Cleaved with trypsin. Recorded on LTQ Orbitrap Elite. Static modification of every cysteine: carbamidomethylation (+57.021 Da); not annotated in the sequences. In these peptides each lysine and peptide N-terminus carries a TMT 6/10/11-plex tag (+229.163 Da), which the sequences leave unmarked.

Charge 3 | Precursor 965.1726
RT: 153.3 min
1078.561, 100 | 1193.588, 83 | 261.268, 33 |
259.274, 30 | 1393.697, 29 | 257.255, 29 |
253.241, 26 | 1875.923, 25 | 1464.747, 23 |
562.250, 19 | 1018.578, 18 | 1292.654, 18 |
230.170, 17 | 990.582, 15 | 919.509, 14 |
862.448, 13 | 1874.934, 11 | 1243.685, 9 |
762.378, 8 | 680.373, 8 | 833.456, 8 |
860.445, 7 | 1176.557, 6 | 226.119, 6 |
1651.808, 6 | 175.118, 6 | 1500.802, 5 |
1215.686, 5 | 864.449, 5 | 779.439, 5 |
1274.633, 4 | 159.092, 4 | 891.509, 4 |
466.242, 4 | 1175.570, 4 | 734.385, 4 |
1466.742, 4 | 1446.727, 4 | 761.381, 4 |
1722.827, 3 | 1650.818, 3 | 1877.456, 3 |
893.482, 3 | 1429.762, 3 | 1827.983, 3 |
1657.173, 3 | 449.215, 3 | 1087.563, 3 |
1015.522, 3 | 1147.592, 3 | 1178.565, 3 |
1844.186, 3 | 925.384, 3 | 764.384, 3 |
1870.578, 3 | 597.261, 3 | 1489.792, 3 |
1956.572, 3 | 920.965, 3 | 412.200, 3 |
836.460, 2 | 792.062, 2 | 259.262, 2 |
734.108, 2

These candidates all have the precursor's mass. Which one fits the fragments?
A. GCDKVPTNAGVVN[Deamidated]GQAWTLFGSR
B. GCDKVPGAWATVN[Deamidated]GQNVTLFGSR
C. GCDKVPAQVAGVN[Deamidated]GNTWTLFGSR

B fits best. b and y ions matched: 8 for A, 18 for B and 7 for C.

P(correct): 0.99
Ions assigned: 1078.561 -> y(10), 1193.588 -> y(11), 1393.697 -> y(13), 1875.923 -> y(18), 1464.747 -> y(14), 562.250 -> b(3), 1018.578 -> b(5), 1292.654 -> y(12), 230.170 -> intact tag, 990.582 -> a(5), 919.509 -> b(4), 1243.685 -> b(8), 680.373 -> y(6), 1176.557 -> y(11)-NH3, 226.119 -> int. PGA, 1651.808 -> y(15) isotope, 175.118 -> y(1), 1500.802 -> b(10), 1215.686 -> a(8), 779.439 -> y(7), 1274.633 -> y(12)-H2O, 159.092 -> imm. W, 891.509 -> a(4), 466.242 -> y(4), 1175.570 -> y(11)-H2O, 1446.727 -> y(14)-H2O, 1650.818 -> y(15), 893.482 -> y(8), 1429.762 -> b(9), 449.215 -> y(4)-NH3, 412.200 -> int. PGAW